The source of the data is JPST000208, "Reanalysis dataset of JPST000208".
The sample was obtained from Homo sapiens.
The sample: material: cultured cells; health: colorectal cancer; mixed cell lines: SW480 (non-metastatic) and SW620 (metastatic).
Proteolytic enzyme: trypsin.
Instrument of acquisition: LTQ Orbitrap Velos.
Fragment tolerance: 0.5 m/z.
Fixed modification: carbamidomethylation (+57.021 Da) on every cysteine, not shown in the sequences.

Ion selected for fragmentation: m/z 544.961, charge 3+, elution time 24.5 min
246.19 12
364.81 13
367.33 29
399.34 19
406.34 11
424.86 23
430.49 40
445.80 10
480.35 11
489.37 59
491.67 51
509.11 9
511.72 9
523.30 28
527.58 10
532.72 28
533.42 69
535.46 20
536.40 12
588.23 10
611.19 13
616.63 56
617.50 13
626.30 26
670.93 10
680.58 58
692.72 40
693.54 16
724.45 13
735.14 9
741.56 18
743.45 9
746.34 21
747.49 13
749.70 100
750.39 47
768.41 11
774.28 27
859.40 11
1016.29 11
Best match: CLKGEGEIEKLQTK, almost certain, 99%
Elemental formula: C69H121N19O24S; Theoretical neutral mass: 1631.8553 Da; Backbone bonds with an ion: 8 of 13; Taxon: Homo sapiens; Neutral mass: 1631.861 Da
Fragment annotation: a2 246.19 | y7^2 430.49 | y4 489.37 | y13^3 491.67 | b9^2 509.11 | y9^2 523.30 | b5 588.23 | y11^2 616.63 | y12^2 680.58 | y6 746.34 | y6 13C 747.49 | b7 774.28 | y7 859.40 | b9 1016.29